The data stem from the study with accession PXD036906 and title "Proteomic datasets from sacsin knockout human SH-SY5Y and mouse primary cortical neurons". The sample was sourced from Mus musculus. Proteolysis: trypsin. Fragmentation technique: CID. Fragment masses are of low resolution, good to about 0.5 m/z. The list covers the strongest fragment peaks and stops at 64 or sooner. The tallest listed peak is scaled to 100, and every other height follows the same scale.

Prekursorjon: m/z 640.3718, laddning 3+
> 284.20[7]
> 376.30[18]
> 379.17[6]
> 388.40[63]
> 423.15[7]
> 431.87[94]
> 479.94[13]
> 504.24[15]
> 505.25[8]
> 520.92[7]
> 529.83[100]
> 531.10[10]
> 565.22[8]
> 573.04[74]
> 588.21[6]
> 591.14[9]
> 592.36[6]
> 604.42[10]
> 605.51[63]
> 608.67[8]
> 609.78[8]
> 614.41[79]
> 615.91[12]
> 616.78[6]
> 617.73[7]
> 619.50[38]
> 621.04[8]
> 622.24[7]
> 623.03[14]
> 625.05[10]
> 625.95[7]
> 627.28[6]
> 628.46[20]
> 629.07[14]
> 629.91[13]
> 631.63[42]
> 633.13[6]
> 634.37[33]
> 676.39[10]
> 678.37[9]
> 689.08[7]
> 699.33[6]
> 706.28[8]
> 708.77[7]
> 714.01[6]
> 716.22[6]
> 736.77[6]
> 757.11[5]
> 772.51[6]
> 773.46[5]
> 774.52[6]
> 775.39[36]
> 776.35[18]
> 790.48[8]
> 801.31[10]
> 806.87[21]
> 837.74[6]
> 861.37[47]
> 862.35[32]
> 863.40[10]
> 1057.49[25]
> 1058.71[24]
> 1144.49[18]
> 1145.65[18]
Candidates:
  (tmt)-YLLGNAPVSPSSQK(tmt) (0.99)
Calculated mass: 1918.0930 Da
Error: +0.3 ppm
Backbone bonds with an ion: 11 of 13
Source protein: Telomeric repeat-binding factor 2-interacting protein 1 (Terf2ip, Q91VL8)
Position in protein: 192-205
Organism: Mus musculus
Observed mass: 1918.094 Da
Residues whose order the peaks leave open: Y1-L3
Peak assignments: y1 at 376.30; y2 at 504.24; y3 at 591.14; y4 at 678.37; y5 at 775.39; y5²⁺ at 388.40; y6²⁺ at 431.87; y8²⁺ at 529.83; y9²⁺ at 565.22; b3 at 619.50; b4 at 676.39; b5 at 790.48; b6 at 861.37; b7²⁺ at 479.94; b8 at 1057.49; b9 at 1144.49; b9²⁺ at 573.04; precursor-H2O³⁺ at 634.37; y5 iso1 at 776.35